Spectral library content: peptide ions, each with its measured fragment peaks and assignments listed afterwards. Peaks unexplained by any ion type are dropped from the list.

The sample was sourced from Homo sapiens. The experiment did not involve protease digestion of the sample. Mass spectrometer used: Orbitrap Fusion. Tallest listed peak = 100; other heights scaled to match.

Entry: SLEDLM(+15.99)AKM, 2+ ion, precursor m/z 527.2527
84.081	3.1% [imm. K-NH3]
86.096	14.7% [imm. L/I]
150.058	3.9% [y1]
173.129	46.5% [a2]
200.139	2.9% [int AK]
201.124	15.6% [b2]
245.077	2.2% [int ED]
261.127	1.5% [y2-NH3]
278.154	4.2% [y2]
330.166	2.3% [b3]
340.150	1.7% [int LED-H2O]
349.191	3.0% [y3]
358.162	1.6% [int LED]
445.193	1.7% [b4]
496.227	4.1% [y4]
545.312	1.5% [y5-CH4SO]
609.310	4.4% [y5]
660.341	2.0% [y6-CH4SO]
724.337	11.8% [y6]
776.348	2.6% [b7]
789.380	8.8% [y7-CH4SO]
835.368	4.8% [y7-H2O]
853.378	46.8% [y7]
904.443	15.3% [b8]
966.465	2.6% [y8]
1053.495	100.0% [parent]
Estimated confidence: 0.99

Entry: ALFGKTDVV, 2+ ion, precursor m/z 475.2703
84.081	8.7% [imm. K-NH3]
86.097	31.3% [imm. L/I]
118.086	15.6% [y1]
120.081	15.6% [imm. F]
157.134	43.5% [a2]
185.129	25.6% [b2]
186.124	5.2% [int GK]
217.082	2.0% [int TD]
287.174	2.5% [int GKT]
316.151	2.3% [int TDV]
332.197	2.8% [b3]
345.177	1.6% [int KTD]
402.199	3.4% [int GKTD]
434.240	4.5% [int FGKT]
561.324	2.0% [y5]
618.346	20.5% [y6]
733.386	11.8% [b7]
747.404	2.9% [y7-H2O]
765.414	100.0% [y7]
804.460	4.1% [a8]
832.455	35.8% [b8]
878.501	4.4% [y8]
949.534	26.0% [parent]
Estimated confidence: 0.99

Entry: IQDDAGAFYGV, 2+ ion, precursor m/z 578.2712
86.096	31.3% [imm. L/I]
118.086	11.7% [y1]
120.081	28.5% [imm. F]
136.076	87.8% [imm. Y]
175.108	45.3% [y2]
221.092	10.4% [int YG]
242.150	7.9% [b2]
283.146	8.0% [int FY-CO]
311.139	8.4% [int FY]
338.172	26.6% [y3]
430.158	10.5% [int QDDA]
485.240	21.1% [y4]
543.241	9.0% [b5]
569.265	10.5% [parent-H2O²⁺]
671.300	48.4% [b7]
800.362	7.3% [b8-H2O]
818.368	57.8% [b8]
981.434	100.0% [b9]
1038.454	58.2% [b10]
Estimated confidence: 0.99

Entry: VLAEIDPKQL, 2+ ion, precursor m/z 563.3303
84.081	1.8% [imm. K-NH3]
86.097	16.3% [imm. L/I]
101.071	2.2% [imm. Q]
132.102	1.9% [y1]
185.165	17.1% [a2]
201.088	3.4% [int AE]
213.161	13.5% [b2]
226.156	9.2% [int PK]
242.151	3.7% [y2-H2O]
243.135	2.9% [y2-NH3]
260.162	3.4% [y2]
284.198	3.5% [b3]
354.215	5.2% [int PKQ]
388.257	1.8% [y3]
413.241	4.3% [b4]
468.283	1.8% [y4-NH3]
485.310	20.9% [y4]
526.326	2.1% [b5]
600.338	6.0% [y5]
641.352	4.2% [b6]
713.422	5.8% [y6]
842.464	6.1% [y7]
866.498	2.1% [b8]
896.475	2.1% [y8-NH3]
913.500	28.3% [y8]
994.560	2.6% [b9]
1026.593	2.1% [y9]
1125.655	100.0% [parent]
Estimated confidence: 0.99

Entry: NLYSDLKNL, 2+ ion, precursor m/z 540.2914
84.081	4.2% [imm. K-NH3]
86.096	26.1% [imm. L/I]
88.039	4.2% [imm. D]
132.102	2.7% [y1]
136.076	13.3% [imm. Y]
200.140	35.0% [a2]
228.135	15.0% [b2]
242.187	2.2% [int LK]
246.145	2.6% [y2]
348.119	2.7% [int YSD-H2O]
366.130	6.2% [int YSD]
374.240	4.1% [y3]
391.198	5.7% [b3]
479.214	2.0% [int LYSD]
487.325	2.6% [y4]
602.350	2.0% [y5]
689.384	16.2% [y6]
834.433	4.6% [b7]
852.447	47.2% [y7]
1079.575	100.0% [parent]
Estimated confidence: 0.99

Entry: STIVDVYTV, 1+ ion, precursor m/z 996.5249
185.165	7.3% [int IV-CO]
187.107	14.9% [int VD-CO]
187.144	8.1% [int TI-CO]
189.087	9.8% [b2]
213.159	6.7% [int IV]
215.103	18.7% [int VD]
215.139	6.0% [int TI]
265.118	7.3% [int YT]
302.171	17.2% [b3]
314.171	9.6% [int VDV]
328.187	25.5% [int IVD]
364.187	8.0% [y3-H2O]
401.240	13.1% [b4]
427.256	6.7% [int IVDV]
498.255	29.2% [b5-H2O]
516.266	37.8% [b5]
587.340	6.6% [a6]
596.295	6.3% [y5]
597.325	30.3% [b6-H2O]
615.335	86.8% [b6]
695.361	6.8% [y6]
750.403	7.1% [a7]
760.387	29.3% [b7-H2O]
778.397	100.0% [b7]
861.435	32.4% [b8-H2O]
879.444	71.8% [b8]
978.513	48.3% [parent-H2O]
Estimated confidence: 0.99